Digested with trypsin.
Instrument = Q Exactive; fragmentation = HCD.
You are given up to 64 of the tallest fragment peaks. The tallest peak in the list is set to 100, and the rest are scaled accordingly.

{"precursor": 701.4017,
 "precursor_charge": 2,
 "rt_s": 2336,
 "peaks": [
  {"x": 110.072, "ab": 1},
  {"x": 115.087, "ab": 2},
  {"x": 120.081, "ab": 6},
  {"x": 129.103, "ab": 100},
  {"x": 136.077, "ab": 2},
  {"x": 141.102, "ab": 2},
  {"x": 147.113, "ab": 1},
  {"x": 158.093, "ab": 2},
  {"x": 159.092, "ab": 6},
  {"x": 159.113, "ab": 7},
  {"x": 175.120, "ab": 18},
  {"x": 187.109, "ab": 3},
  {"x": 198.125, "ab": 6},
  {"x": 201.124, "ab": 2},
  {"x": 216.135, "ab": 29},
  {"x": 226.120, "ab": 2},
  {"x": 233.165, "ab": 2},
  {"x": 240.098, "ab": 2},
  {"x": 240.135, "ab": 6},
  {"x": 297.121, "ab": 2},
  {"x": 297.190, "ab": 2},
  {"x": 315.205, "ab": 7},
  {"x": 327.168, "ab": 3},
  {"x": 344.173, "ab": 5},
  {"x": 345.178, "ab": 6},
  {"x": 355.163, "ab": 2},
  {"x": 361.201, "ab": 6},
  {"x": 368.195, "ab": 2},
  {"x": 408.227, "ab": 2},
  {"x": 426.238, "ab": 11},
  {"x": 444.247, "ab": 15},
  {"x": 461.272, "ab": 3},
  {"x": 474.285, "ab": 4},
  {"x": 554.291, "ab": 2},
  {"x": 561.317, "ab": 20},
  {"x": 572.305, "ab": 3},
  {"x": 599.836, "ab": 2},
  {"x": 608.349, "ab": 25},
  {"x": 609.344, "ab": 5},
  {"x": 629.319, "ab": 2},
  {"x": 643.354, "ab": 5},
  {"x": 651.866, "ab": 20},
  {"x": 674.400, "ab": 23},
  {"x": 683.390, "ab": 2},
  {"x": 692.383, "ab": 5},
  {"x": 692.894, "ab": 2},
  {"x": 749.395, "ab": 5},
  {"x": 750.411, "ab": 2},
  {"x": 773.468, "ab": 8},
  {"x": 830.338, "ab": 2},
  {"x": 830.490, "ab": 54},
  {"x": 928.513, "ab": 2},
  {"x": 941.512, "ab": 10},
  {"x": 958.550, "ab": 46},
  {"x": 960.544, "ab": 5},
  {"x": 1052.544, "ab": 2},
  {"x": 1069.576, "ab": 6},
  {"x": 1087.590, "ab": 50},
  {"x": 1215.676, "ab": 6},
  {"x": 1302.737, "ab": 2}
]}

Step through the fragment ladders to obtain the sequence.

From precursor m/z 701.4017 and charge 2+, the neutral mass comes to 1400.789 Da.

y series, C-terminal residue first, counted from water plus a proton (19.018):
y1 175.120: +156.102 = R
y2 361.201: +186.081 = W
y3 474.285: +113.084 = L/I
y4 561.317: +87.032 = S
y5 674.400: +113.083 = L/I
y6 773.468: +99.068 = V
y7 830.490: +57.022 = G
y8 958.550: +128.060 = Q
y9 1087.590: +129.040 = E
y10 1215.676: +128.086 = K
Step from the last y ion to MH+: 186.12 = a mass that would fit S + V

The b series is read from the N-terminus and starts from a proton (1.007):
b2 187.109: +186.102 = a mass that would fit S + V
b3 315.205: +128.096 = K
b4 444.247: +129.042 = E
b5 572.305: +128.058 = Q
b ion 928.513: +356.208 = an unresolved gap
Interval from the last b ion to the full peptide (MH+ less H2O): 455.27 = an unresolved gap

These singly charged ions give only part of the sequence: <186.102>KEQGVLSLWR. Read L as L or I.

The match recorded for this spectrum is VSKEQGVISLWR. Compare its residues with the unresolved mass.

186.102 Da is VS, whose residues add up to 186.100.
Total: 1400.778 Da calculated, 1400.789 Da from the precursor.

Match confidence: firm
Peak assignments: 158.093 y1-NH3, 159.092 W immonium, 159.113 a2, 175.120 y1, 187.109 b2, 198.125 int SK-H2O, 201.124 int IS, 216.135 int SK, 297.190 b3-H2O, 315.205 b3, 327.168 int SKE-H2O, 344.173 y2-NH3, 345.178 int SKE, 361.201 y2, 426.238 b4-H2O, 444.247 b4, 474.285 y3, 554.291 b5-H2O, 561.317 y4, 572.305 b5, 599.836 y10-NH3++, 608.349 y10++, 643.354 y11-NH3++, 651.866 y11++, 674.400 y5, 692.894 prec-NH3++, 773.468 y6, 830.490 y7, 928.513 b9, 958.550 y8, 1069.576 y9-H2O, 1087.590 y9, 1215.676 y10, 1302.737 y11